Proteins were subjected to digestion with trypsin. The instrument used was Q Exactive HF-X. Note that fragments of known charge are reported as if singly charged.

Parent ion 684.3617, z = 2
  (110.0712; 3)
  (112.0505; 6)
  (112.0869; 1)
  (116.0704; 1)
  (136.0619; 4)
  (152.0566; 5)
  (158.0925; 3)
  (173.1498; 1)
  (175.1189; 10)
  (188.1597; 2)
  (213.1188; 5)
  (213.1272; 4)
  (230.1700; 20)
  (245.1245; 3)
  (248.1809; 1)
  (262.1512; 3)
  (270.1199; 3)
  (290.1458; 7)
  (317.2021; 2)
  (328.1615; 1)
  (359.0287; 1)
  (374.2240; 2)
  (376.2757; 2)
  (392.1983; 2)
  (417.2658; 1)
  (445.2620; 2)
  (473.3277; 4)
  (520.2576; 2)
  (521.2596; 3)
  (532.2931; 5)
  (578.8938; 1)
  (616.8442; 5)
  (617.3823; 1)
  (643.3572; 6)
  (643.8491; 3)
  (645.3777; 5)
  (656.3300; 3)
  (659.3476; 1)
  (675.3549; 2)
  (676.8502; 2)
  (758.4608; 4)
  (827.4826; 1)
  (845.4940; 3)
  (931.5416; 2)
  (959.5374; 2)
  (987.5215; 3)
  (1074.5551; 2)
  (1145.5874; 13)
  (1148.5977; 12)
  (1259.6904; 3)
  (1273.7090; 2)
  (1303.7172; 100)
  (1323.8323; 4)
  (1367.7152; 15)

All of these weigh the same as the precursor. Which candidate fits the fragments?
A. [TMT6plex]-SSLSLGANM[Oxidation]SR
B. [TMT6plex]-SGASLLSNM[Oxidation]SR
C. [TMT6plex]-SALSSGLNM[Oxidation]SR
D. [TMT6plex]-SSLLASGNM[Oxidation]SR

The answer is [TMT6plex]-SGASLLSNM[Oxidation]SR, option B. Matched fragment ions of the b and y series: 5 for A, 10 for B, 5 for C and 5 for D.

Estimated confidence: firm, 99%
Explained peaks:
m/z 112.0869: Imm-R-NH3
m/z 158.0925: y1-NH3
m/z 175.1189: y1
m/z 230.1700: whole tag
m/z 245.1245: y2-NH3
m/z 262.1512: y2
m/z 317.2021: b1
m/z 374.2240: b2
m/z 417.2658: a3
m/z 445.2620: b3
m/z 532.2931: b4
m/z 617.3823: a5
m/z 645.3777: b5
m/z 659.3476: y6-CH4SO
m/z 675.3549: precursor-H2O^2
m/z 758.4608: b6
m/z 827.4826: b7-H2O
m/z 845.4940: b7
m/z 931.5416: a8
m/z 959.5374: b8
m/z 987.5215: y10-CH4SO
m/z 1367.7152: precursor